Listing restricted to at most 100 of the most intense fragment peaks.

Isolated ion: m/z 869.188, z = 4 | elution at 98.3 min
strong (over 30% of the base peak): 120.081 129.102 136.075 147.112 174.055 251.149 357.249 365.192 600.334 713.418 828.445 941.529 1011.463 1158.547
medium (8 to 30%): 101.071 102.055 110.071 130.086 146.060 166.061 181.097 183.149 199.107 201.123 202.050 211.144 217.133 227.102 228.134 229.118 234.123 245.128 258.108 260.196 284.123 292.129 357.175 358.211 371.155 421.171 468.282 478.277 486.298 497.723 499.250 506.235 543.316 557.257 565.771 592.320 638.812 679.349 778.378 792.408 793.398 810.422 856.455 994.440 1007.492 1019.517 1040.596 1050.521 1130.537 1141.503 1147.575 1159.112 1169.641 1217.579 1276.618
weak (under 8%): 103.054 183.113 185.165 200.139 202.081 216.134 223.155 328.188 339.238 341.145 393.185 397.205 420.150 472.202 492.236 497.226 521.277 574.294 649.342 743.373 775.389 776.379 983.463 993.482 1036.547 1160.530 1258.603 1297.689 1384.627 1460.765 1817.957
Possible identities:
* LHNLNSNW(diox)FPEGSKPFIYQEVIDLGGEPIK (0.90)
PTMs: dioxidation on W8 | Elemental formula: C160H237N39O48 | Calculated mass: 3472.7303 Da | Bonds covered: 21 of 29 | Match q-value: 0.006 | Protein match: Alpha-amylase 1A (AMY1A, P0DUB6) | Taxon: Homo sapiens | Observed mass: 3472.723 Da | Stretches of unproven order: L1-H2, F9-E11, G12-K14, P15-I17, G26-E27
Explained peaks:
ion	m/z
imm F	120.081
y3	357.249
y9	941.529
y8	828.445
y6	600.334
y7	713.418
b2	251.149
imm Y	136.075
b8	1011.463
y1-H2O	129.102
b3	365.192
y1	147.112
b8++	506.235
int FP	245.128
int PI-CO	183.149
int PEGSK	499.250
y10	1040.596
b7	793.398
int PE	227.102
b5	592.320
y11	1169.641
y5	543.316
int PI	211.144
b4	478.277
int EV-CO	201.123
int YQ	292.129
int PFI	358.211
int PEG	284.123
b8-NH3++	497.723
int QE	258.108
int EV	229.118
int FP-CO	217.133
imm Q	101.071
int YQE	421.171
y1-NH3	130.086
int PEGS	371.155
b9-NH3	1141.503
int PE-CO	199.107
imm H	110.071
b6	679.349
imm E	102.055
b20++	1217.579
y2	260.196
b8-NH3	994.440
int PFIYQE	778.378
b17++	1007.492
int QEV	357.175
y4-H2O	468.282
int NL	228.134
y16	1817.957
b7-H2O	775.389
int GGEP	341.145
y13	1460.765
a2	223.155
int NL-CO	200.139
int NS	202.081
int PFIY	521.277
y12	1297.689
int SNW(diox)	420.150
a8	983.463
b8-H2O++	497.226
b7++	397.205
y3-H2O	339.238
b21-NH3++	1258.603
b11	1384.627
int SK	216.134
y19-H2O++	1036.547
int VID	328.188

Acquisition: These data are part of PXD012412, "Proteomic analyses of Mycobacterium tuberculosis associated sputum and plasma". Species in the dataset: Mycobacterium tuberculosis and Homo sapiens. Conditions of this sample: extract: FASP tryptic digest. The proteins underwent trypsin digestion. Fragmentation by HCD; spectra measured on Q Exactive.